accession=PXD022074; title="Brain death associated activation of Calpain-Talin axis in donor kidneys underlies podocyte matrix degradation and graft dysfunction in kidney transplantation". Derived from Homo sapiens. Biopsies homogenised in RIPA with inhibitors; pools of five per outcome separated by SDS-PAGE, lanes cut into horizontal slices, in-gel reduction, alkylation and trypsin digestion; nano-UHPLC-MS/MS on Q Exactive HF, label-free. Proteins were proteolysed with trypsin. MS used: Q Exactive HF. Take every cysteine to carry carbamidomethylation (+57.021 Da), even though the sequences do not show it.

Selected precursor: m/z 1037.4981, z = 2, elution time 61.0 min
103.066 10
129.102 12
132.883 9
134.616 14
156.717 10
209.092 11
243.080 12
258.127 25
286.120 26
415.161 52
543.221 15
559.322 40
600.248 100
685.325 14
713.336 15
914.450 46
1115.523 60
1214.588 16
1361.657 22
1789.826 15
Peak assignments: [(559.322, "y5"), (914.450, "y8"), (1115.523, "y10"), (1214.588, "y11"), (1361.657, "y12"), (286.120, "b2"), (415.161, "b3"), (543.221, "b5"), (600.248, "b6"), (258.127, "a2")]
Peptide matches: {"(+26.02)-VCEAGGLFVNSPEEPSLSR": "90%"}
Modified residues: an acetaldehyde adduct on the N-terminus; Bond coverage: 9 of 18; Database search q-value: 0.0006; Protein match: Bifunctional epoxide hydrolase 2 (EPHX2, P34913); Protein positions: 422-440; Observed mass: 2072.982 Da; Order taken from the database: V1-C2, A4-G5, N10-S11, P12-E14, P15-R19